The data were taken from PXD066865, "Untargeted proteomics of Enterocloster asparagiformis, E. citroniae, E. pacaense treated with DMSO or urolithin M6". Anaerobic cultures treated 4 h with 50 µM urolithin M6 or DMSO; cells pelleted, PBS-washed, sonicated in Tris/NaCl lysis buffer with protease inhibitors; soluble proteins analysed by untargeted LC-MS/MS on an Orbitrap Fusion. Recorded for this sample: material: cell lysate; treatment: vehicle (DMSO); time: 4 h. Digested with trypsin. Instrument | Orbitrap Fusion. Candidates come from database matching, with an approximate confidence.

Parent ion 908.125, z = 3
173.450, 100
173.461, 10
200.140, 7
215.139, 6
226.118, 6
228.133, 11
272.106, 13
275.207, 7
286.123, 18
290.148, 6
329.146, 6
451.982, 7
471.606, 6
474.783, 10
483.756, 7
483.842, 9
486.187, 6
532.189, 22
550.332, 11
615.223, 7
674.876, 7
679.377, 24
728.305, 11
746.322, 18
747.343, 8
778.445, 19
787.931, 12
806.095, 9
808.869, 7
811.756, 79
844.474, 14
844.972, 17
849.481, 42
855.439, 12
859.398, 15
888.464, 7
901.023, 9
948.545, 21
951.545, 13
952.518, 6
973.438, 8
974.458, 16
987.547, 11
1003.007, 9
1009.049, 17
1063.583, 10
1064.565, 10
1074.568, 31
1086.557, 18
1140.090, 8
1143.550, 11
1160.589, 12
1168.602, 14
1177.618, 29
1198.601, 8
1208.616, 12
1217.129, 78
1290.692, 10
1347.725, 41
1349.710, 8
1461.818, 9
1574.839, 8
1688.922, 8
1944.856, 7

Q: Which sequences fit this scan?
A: ASMPGMMDTILNLGLNDVAVEGFAKK
Certainty: 99%
Other possibilities: none close

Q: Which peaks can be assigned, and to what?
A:
  200.140 int. AK
  215.139 int. TI
  228.133 int. LN
  272.106 b3-18
  275.207 y2
  286.123 int. MPG
  329.146 int. NDV
  474.783 y9^2
  532.189 int. PGMMD
  550.332 y5
  679.377 y6
  778.445 y7
  787.931 y15^2
  811.756 y23^3
  844.474 y16^2
  844.972 y16^2+i
  849.481 y8
  855.439 y24^3
  901.023 y17^2
  948.545 y9
  951.545 y18^2
  1009.049 y19^2
  1063.583 y10
  1074.568 y20^2
  1140.090 y21^2
  1160.589 y11-17
  1168.602 y22^2
  1177.618 y11
  1208.616 y23-17^2
  1217.129 y23^2
  1290.692 y12
  1347.725 y13
  1574.839 y15